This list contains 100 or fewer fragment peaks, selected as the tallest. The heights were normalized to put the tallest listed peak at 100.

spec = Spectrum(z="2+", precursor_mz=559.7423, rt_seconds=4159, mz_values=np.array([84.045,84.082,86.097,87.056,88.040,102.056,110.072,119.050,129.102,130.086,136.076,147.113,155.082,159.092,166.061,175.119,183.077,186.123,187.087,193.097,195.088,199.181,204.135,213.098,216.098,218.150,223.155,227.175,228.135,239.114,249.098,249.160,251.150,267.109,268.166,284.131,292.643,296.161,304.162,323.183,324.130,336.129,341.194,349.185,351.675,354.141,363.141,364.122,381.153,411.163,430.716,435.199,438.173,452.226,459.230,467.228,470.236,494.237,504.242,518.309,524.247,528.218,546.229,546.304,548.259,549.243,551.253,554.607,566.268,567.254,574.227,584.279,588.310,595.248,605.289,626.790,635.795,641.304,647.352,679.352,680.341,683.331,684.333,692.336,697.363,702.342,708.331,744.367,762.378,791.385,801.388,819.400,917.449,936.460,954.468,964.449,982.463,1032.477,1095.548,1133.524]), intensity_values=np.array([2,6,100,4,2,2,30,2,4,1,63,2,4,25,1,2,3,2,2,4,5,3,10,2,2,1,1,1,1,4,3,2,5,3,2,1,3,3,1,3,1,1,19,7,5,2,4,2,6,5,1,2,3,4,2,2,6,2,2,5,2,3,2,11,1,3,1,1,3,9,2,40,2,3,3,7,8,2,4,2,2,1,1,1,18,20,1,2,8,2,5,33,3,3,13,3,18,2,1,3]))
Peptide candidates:
  DDWPTAEER 0.90
Modifications: none | Formula: C47H67N13O19 | Theoretical neutral mass: 1117.4676 Da | Share of listed intensity explained: 10% | Bonds covered: 5 of 8 | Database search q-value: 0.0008 | Protein match: Nucleolar protein 9 (NOP9, P47077) | Position in protein: 477-485 | Neutral mass: 1117.470 Da | Residues the ladder does not order: D1-W3, A6-E7
Fragment assignments: 84.045 = immonium E-H2O, 88.040 = a1, 102.056 = immonium E, 159.092 = immonium W, 175.119 = y1, 304.162 = y2, 351.675 = y6++, 504.242 = y4, 605.289 = y5, 684.333 = y6-H2O, 702.342 = y6

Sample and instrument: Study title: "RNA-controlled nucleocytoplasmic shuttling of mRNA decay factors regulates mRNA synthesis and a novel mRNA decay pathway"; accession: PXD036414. Sample from Saccharomyces cerevisiae. Experimental condition: treatment: anti-FLAG pull-down (bait Xrn1-FLAG); extract: SDS-PAGE in-gel tryptic digest. Peptides were generated by digestion with trypsin. Fragmentation by HCD; spectra measured on Q Exactive.